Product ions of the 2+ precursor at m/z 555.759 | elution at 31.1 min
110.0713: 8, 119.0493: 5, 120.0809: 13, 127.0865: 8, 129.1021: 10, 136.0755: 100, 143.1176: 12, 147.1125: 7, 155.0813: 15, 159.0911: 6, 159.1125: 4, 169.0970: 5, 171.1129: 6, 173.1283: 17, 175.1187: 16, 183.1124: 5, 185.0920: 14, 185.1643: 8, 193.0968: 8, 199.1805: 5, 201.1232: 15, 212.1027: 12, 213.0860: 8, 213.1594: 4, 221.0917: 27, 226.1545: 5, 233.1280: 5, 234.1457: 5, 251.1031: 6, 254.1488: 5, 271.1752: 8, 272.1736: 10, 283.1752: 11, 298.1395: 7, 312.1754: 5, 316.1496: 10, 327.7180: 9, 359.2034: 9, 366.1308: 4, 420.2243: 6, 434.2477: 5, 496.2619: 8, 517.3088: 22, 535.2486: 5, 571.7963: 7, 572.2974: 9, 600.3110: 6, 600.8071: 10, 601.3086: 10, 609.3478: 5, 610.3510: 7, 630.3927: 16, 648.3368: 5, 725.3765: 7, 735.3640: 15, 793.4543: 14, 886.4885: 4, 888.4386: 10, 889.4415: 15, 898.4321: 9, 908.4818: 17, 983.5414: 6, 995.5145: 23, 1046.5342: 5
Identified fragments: y1-18 129.1021 | immonium Y 136.0755 | y1 147.1125 | immonium W 159.0911 | a2 185.0920 | b2 213.0860 | y2 234.1457 | int(SID-18) 298.1395 | int(SID) 316.1496 | y3 420.2243 | y4 535.2486 | y5 648.3368 | y6 735.3640 | y7 898.4321
Call: DPYSIDWSK, confident, 99%
PTMs: none; Chemical formula: C51H71N11O17; Calculated mass: 1109.5029 Da

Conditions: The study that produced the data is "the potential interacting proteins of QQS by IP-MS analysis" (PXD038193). The sample was prepared from Arabidopsis thaliana. Experimental condition: material: anthers; time: flower stage 12-15; genotype: QQS overexpression (35S:QQS-GFP); extract: anti-GFP immunoprecipitation. Protease used: trypsin. Spectra from LTQ, fragmentation method HCD.